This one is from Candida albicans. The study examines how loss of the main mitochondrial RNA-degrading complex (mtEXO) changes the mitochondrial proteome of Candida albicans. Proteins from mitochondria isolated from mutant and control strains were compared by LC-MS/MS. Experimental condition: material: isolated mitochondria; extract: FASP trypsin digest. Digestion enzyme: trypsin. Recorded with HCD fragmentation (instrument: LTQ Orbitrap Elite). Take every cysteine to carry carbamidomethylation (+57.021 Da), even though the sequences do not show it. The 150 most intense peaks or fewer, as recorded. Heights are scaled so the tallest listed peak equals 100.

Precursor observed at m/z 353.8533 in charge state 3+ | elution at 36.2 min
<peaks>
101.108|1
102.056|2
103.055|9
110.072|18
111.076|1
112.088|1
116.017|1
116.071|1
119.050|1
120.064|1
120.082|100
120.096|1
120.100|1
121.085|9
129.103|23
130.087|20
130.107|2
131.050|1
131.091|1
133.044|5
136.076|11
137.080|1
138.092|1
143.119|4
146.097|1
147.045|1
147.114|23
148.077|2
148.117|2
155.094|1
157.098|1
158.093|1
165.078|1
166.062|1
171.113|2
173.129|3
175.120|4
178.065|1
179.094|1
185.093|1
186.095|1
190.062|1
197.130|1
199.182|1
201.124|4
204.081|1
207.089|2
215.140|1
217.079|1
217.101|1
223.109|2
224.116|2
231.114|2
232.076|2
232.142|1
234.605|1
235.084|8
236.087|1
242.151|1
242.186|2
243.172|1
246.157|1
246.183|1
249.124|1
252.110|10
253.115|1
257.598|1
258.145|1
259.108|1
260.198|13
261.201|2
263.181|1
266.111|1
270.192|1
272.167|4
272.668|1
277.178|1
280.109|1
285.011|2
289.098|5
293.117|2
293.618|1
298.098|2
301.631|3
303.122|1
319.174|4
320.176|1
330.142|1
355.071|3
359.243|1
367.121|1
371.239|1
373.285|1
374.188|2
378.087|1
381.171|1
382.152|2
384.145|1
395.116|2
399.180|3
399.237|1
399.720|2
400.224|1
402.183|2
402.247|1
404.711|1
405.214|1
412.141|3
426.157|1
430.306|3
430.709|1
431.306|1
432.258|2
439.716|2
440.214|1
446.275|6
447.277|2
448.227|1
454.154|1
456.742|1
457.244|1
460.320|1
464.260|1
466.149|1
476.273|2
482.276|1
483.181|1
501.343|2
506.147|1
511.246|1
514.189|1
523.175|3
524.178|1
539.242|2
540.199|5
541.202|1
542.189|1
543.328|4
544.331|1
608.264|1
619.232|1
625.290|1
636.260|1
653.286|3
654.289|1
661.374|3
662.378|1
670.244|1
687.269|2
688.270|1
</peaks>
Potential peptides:
  FNHCAGILK (very high)
Mods: only the fixed ones; Elemental formula: C47H74N14O12S; Calculated mass: 1058.5331 Da; Precursor error: +4.6 ppm; Bond coverage: 8 of 8; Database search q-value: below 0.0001; Observed mass: 1058.538 Da
Peak identities:
y1: 147.11
y2: 260.20
y3: 373.29
y4: 430.31
y5: 501.34
y6: 661.37
y7^2: 399.72
y8^2: 456.74
b3: 399.18
b4^2: 280.11
b6: 687.27
y1-H2O: 129.10
y1-NH3: 130.09
y2-H2O: 242.19
y2-NH3: 243.17
y8-NH3^2: 448.23
b3-H2O: 381.17
b3-NH3: 382.15
b4-NH3: 542.19
b6-NH3: 670.24
int(GI-CO): 143.12
int(GI): 171.11
int(CA-CO): 204.08
int(NH-CO): 224.12
int(CA): 232.08
int(AGI): 242.15
int(NH): 252.11
int(CAG): 289.10
int(HC): 298.10
int(CAGI): 402.18
int(NHC): 412.14
int(HCAG): 426.16
int(NHCA): 483.18
imm(K): 101.11
imm(H): 110.07
imm(F): 120.08
imm(C(cam)): 133.04
imm(H) isotope: 111.08
imm(F) isotope: 121.09
y1-H2O isotope: 130.11
y1-NH3 isotope: 131.09
y1 isotope: 148.12
int(NH) isotope: 253.12
y2 isotope: 261.20
y7^2 isotope: 400.22
y4 isotope: 431.31
y8^2 isotope: 457.24
y6 isotope: 662.38
b6 isotope: 688.27